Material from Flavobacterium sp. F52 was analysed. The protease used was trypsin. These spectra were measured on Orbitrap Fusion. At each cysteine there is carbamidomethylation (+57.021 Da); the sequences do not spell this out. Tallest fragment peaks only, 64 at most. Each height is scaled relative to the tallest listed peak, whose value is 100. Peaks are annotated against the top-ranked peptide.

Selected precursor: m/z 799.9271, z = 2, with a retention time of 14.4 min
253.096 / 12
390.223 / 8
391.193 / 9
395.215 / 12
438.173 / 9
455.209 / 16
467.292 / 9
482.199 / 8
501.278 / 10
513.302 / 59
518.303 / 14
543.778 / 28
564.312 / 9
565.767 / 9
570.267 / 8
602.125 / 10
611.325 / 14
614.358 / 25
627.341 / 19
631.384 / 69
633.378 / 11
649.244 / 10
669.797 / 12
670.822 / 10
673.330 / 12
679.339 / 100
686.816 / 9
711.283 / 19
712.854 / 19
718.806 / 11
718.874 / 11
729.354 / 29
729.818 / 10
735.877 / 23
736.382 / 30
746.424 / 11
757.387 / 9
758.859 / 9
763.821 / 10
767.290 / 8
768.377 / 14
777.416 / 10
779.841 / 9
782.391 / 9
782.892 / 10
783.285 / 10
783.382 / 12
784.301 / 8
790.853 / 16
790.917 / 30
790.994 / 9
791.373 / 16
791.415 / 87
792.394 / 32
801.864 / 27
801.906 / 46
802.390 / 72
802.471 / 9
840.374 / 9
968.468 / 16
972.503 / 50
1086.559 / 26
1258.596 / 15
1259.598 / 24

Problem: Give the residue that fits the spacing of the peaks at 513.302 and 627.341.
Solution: Gap: 114.039 | Match: asparagine (N) | Residue mass: 114.043

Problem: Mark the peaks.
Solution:
m/z 455.209: int. PEDI
m/z 501.278: y4-NH3
m/z 513.302: b5
m/z 518.303: y4
m/z 543.778: y9²⁺
m/z 614.358: y5-NH3
m/z 627.341: b6
m/z 631.384: y5
m/z 670.822: y12-NH3²⁺
m/z 679.339: y12²⁺
m/z 735.877: y13²⁺
m/z 736.382: y13²⁺ M+1
m/z 746.424: y6
m/z 790.917: precursor-H2O²⁺
m/z 791.415: precursor-NH3²⁺
m/z 968.468: b9
m/z 972.503: y8
m/z 1086.559: y9
m/z 1258.596: y11

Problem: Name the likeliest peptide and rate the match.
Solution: KIVGDNPEDIKNTR - firm

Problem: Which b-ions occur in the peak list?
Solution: b5, b6 and b9.